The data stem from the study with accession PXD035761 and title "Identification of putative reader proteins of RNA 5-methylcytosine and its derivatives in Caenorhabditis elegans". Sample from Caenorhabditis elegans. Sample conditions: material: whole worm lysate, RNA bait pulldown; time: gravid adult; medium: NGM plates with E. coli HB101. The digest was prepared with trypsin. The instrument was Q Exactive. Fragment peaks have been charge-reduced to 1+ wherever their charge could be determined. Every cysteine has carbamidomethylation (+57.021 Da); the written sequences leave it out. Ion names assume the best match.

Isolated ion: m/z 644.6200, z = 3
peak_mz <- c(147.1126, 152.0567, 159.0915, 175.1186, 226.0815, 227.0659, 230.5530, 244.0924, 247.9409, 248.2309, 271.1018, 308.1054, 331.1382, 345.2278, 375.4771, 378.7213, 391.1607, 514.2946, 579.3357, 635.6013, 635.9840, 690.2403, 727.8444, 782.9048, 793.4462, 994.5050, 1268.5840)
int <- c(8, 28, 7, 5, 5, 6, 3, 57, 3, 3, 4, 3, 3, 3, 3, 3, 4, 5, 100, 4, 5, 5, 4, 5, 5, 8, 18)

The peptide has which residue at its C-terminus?
R, arginine.

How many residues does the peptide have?
A total of 17 residues.

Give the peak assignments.
m/z 175.1186: y(1) +R
m/z 345.2278: y(3) +GI
m/z 579.3357: y(5) +PH
m/z 994.5050: y(9)
m/z 1268.5840: y(12) +GGC
m/z 244.0924: b(2) +DQ
m/z 391.1607: b(3) +F
m/z 226.0815: b(2)-H2O
m/z 227.0659: b(2)-NH3
m/z 331.1382: internal-SWG
m/z 159.0915: immonium W

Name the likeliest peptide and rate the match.
DQFSWGGCSDNVPHGIR
Estimated confidence: 99%

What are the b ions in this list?
b2 and b3.